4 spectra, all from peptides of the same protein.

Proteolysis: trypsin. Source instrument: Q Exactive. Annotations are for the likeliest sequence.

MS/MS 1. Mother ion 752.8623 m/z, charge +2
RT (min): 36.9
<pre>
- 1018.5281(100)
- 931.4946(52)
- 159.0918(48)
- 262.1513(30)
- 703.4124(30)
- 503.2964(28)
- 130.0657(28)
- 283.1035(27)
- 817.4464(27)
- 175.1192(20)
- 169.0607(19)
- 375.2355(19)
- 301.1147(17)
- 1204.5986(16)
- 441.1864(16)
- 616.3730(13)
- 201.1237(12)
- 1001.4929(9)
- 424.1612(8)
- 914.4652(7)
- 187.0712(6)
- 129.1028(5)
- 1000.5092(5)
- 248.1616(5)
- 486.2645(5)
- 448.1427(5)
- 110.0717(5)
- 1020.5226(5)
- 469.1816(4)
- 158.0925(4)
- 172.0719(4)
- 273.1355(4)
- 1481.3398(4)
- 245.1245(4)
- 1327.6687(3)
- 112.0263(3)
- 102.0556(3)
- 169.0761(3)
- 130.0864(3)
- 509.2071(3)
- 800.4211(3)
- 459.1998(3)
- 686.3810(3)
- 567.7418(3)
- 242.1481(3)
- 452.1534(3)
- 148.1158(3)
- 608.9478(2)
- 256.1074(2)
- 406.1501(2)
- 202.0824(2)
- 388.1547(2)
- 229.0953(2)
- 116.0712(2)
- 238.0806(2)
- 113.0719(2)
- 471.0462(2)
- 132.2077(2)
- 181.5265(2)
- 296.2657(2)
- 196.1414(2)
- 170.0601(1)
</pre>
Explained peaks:
m/z 102.06: a1
m/z 158.09: y1-17
m/z 159.09: Imm-W
m/z 169.06: b2-18
m/z 172.07: int(GN)
m/z 175.12: y1
m/z 187.07: b2
m/z 201.12: int(SI)
m/z 202.08: int(SN)
m/z 229.10: int(NN)
m/z 242.15: int(IQ)
m/z 245.12: y2-17
m/z 262.15: y2
m/z 283.10: b3-18
m/z 301.11: b3
m/z 375.24: y3
m/z 469.18: b4-18
m/z 486.26: y4-17
m/z 503.30: y4
m/z 616.37: y5
m/z 686.38: y6-17
m/z 703.41: y6
m/z 800.42: y7-17
m/z 817.45: y7
m/z 914.47: y8-17
m/z 931.49: y8
m/z 1000.51: y9-18
m/z 1001.49: y9-17
m/z 1018.53: y9
m/z 1204.60: y10
Interpretation: EGNWSNNSIQISR (prob. 0.99)

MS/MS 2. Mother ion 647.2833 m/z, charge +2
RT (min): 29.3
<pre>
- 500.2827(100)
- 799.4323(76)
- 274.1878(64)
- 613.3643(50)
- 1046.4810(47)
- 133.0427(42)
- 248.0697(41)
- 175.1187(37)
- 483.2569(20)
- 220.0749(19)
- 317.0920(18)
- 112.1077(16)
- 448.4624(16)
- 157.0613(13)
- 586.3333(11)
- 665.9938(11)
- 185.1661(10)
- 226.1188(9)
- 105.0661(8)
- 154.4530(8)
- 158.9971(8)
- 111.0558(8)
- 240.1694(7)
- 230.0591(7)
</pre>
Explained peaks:
m/z 133.04: a1
m/z 175.12: y1
m/z 220.07: a2
m/z 230.06: b2-18
m/z 248.07: b2
m/z 274.19: y2
m/z 317.09: b3-18
m/z 483.26: y4-17
m/z 500.28: y4
m/z 613.36: y5
m/z 799.43: y7
m/z 1046.48: y9
Interpretation: C(cam)SSC(cam)GEIPEVR (prob. 0.99)

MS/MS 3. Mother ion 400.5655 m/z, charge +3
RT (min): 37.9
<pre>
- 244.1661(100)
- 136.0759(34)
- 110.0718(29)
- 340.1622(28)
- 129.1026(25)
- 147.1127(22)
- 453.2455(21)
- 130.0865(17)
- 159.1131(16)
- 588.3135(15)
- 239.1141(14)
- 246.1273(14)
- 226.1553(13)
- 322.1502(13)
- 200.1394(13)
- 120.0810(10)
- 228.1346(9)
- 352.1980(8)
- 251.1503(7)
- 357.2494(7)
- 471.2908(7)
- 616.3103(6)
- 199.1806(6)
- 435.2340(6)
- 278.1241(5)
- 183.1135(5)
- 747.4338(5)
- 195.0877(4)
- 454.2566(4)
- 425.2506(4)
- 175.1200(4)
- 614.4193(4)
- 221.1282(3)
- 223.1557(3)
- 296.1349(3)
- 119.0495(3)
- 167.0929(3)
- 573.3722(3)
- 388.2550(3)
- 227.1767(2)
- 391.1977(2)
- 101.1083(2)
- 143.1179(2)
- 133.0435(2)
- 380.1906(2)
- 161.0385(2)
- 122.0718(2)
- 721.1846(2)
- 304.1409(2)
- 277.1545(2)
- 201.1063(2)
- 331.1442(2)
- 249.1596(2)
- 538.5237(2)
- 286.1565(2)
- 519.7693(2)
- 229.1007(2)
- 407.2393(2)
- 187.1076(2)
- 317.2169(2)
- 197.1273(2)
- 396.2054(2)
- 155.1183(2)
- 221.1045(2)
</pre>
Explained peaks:
m/z 101.11: Imm-K
m/z 110.07: Imm-H
m/z 129.10: y1-18
m/z 130.09: y1-17
m/z 136.08: Imm-Y
m/z 147.11: y1
m/z 200.14: int(IN-28)
m/z 221.10: int(TH-18)
m/z 223.16: int(HL-28)
m/z 226.16: y2-18
m/z 228.13: int(IN)
m/z 239.11: int(TH)
m/z 244.17: y2
m/z 249.16: int(LY-28)
m/z 251.15: int(HL)
m/z 277.15: int(LY)
m/z 322.15: b3-18
m/z 340.16: b3
m/z 352.20: int(THL)
m/z 357.25: y3
m/z 391.20: int(YIN)
m/z 425.25: a4
m/z 435.23: b4-18
m/z 453.25: b4
m/z 471.29: y4
m/z 588.31: a5
m/z 616.31: b5
m/z 747.43: y6
Interpretation: TTHLYINLPK (prob. 0.95)

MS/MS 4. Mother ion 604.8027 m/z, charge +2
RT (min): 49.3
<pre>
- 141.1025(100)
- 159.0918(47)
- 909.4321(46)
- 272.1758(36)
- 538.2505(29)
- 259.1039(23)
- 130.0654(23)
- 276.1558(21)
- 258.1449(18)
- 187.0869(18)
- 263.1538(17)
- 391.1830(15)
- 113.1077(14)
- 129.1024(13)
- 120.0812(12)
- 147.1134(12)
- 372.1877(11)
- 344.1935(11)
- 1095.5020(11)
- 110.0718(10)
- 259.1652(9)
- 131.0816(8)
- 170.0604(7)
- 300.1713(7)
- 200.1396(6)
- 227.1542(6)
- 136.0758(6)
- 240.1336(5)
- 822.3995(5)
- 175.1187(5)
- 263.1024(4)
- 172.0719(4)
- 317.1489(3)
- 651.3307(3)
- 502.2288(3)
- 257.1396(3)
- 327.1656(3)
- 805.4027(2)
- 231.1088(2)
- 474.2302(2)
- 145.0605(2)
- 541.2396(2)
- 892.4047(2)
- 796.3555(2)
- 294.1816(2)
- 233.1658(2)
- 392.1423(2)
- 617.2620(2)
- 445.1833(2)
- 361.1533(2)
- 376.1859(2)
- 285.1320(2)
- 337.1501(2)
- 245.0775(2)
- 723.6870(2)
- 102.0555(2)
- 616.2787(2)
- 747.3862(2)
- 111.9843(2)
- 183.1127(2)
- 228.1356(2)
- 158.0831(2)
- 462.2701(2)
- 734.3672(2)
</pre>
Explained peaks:
m/z 102.06: Imm-E
m/z 120.08: Imm-F
m/z 129.10: y1-18
m/z 145.06: int(SG)
m/z 147.11: y1
m/z 159.09: Imm-W
m/z 172.07: int(GN)
m/z 200.14: int(NI-28)
m/z 228.14: int(NI)
m/z 245.08: int(DE)
m/z 258.14: y2-18
m/z 259.10: int(SGN)
m/z 263.10: int(FD)
m/z 272.18: a2
m/z 276.16: y2
m/z 300.17: b2
m/z 372.19: int(SGNI)
m/z 376.19: int(IFD)
m/z 391.18: y3
m/z 392.14: int(FDE)
m/z 445.18: int(WSGN)
m/z 538.25: y4
m/z 541.24: b5-17
m/z 651.33: y5
m/z 822.40: y7
m/z 892.40: y8-17
m/z 909.43: y8
m/z 1095.50: y9
Interpretation: IWSGNIFDEK (prob. 0.99)

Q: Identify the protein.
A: Methionine--tRNA ligase (metG, S5ZL14, Treponema pedis).

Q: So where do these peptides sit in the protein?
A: CSSCGEIPEVR (174-184), TTHLYINLPK (186-195), EGNWSNNSIQISR (210-222), IWSGNIFDEK (531-540).

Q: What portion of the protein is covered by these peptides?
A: 44 of the 794 residues, or 6%.